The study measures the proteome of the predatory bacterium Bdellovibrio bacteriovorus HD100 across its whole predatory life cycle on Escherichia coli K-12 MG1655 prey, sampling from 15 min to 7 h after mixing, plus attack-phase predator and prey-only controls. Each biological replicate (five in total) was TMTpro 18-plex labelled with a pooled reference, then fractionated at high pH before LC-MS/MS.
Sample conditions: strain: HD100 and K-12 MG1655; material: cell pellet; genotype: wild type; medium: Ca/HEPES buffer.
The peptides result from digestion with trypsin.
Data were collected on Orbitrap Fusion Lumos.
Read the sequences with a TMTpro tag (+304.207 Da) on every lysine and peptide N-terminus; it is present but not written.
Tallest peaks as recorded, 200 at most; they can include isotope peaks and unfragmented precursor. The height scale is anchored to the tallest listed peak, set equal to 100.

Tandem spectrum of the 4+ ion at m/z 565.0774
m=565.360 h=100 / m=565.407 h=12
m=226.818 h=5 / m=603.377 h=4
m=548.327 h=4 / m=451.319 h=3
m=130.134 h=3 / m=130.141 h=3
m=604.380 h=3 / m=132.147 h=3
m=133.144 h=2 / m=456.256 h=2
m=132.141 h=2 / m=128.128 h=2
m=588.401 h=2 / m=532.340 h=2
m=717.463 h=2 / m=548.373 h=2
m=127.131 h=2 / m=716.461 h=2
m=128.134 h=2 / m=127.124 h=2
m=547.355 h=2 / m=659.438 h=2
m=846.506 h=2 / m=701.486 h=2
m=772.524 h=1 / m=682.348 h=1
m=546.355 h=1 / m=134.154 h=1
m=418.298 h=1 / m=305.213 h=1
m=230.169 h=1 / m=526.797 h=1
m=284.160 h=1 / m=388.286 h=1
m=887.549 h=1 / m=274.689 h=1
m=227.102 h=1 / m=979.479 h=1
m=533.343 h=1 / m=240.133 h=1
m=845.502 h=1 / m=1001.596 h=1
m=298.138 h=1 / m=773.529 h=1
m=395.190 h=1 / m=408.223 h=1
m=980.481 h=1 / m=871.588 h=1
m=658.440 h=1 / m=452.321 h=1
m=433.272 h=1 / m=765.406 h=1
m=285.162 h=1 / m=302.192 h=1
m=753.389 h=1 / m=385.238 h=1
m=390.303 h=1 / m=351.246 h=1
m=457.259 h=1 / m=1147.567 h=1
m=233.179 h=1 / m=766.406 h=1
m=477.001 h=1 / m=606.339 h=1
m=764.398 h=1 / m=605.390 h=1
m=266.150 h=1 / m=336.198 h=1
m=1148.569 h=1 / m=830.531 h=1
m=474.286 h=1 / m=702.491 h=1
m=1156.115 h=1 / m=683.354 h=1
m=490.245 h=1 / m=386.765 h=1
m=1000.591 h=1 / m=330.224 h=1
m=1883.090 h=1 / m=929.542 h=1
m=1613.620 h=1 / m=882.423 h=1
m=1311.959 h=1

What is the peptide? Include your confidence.
LVALAVPAAPAPEAPEPPSR
Probability: 0.99

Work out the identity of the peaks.
127.124: tag reporter, 127.131: tag reporter, 128.128: tag reporter, 128.134: tag reporter, 130.134: tag reporter, 130.141: tag reporter, 132.141: tag reporter, 132.147: tag reporter, 133.144: tag reporter, 134.154: tag reporter, 240.133: int(PAA), 266.150: int(PAP), 298.138: int(APE), 305.213: whole tag, 390.303: a1, 395.190: int(PAPE), 408.223: int(PAAPA), 418.298: b1, 456.256: y4, 457.259: y4 13C, 490.245: y9^2+, 588.401: b3, 682.348: y6, 683.354: y6 13C, 701.486: b4, 702.491: b4 13C, 753.389: y7, 772.524: b5, 773.529: b5 13C, 871.588: b6, 882.423: y8, 979.479: y9, 980.481: y9 13C, 1147.567: y11, 1148.569: y11 13C

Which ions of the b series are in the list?
b1, b3, b4, b5 and b6.

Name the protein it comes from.
Uncharacterized protein (Bd1584, Q6MMP2), residues 197 to 216.

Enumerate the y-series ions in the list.
y4, y6, y7, y8, y9 and y11.